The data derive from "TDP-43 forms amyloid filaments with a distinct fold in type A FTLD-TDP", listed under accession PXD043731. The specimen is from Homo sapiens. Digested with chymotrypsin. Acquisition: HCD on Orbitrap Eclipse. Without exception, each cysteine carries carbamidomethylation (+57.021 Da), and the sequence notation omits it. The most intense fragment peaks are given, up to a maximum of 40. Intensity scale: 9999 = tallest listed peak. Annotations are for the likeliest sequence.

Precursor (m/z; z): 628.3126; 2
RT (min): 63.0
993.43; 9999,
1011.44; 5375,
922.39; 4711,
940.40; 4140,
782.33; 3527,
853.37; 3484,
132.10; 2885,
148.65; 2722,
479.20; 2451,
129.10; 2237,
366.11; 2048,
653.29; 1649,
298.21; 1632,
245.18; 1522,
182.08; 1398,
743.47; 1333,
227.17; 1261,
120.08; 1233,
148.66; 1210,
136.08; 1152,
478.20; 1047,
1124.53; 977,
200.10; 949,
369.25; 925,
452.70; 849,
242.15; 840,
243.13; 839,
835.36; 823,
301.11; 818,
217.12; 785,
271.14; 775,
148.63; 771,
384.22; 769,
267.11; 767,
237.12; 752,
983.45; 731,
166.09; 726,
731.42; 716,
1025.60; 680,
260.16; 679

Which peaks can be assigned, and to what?
132.10	y1 +L
245.18	y2 +I
653.29	b6
782.33	b7 +E
853.37	b8 +A
940.40	b9 +S
1011.44	b10 +A
1124.53	b11 +I
227.17	y2-18
298.21	y3-18
835.36	b8-18
922.39	b9-18
993.43	b10-18
983.45	a10
243.13	internal EI
267.11	internal HE

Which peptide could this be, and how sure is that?
DGTEIHEASAIL
Estimated confidence: confident

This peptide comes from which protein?
Glutamine amidotransferase-like class 1 domain-containing protein 3, mitochondrial (GATD3, P0DPI2), residues 56 to 67.

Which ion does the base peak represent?
The ion b10-18 accounts for m/z 993.43: the first 10 residues (DGTEIHEASA), charge 1+ after loss of water.